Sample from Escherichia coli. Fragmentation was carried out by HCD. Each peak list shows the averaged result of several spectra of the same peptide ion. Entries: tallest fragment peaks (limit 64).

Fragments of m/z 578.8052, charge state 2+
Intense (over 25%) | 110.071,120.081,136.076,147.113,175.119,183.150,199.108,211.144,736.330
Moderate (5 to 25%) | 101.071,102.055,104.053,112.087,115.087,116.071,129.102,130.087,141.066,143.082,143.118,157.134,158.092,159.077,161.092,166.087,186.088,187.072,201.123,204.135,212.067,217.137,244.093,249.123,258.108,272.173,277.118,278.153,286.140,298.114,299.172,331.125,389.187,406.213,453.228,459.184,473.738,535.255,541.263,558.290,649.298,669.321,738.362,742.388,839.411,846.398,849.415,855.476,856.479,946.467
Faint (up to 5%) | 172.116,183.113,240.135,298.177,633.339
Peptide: PLPLSNEQMK
P(correct): 0.99
Molecular formula: C50H85N13O16S | Backbone bonds with an ion: 8 of 9 | Protein's organism: Escherichia coli | Order taken from the database: P1-L2
Matched peaks:
183.150 → a2
736.330 → y6
147.113 → y1
211.144 → b2
129.102 → y1-H2O
946.467 → y8
849.415 → y7
130.087 → y1-NH3
541.263 → internal PLSNE
102.055 → E immonium
101.071 → Q immonium
104.053 → M immonium
669.321 → internal PLSNEQ
459.184 → internal SNEQ
389.187 → y3-NH3
535.255 → y4
331.125 → internal SNE
649.298 → y5
278.153 → y2
473.738 → y8++
406.213 → y3
298.177 → internal PLS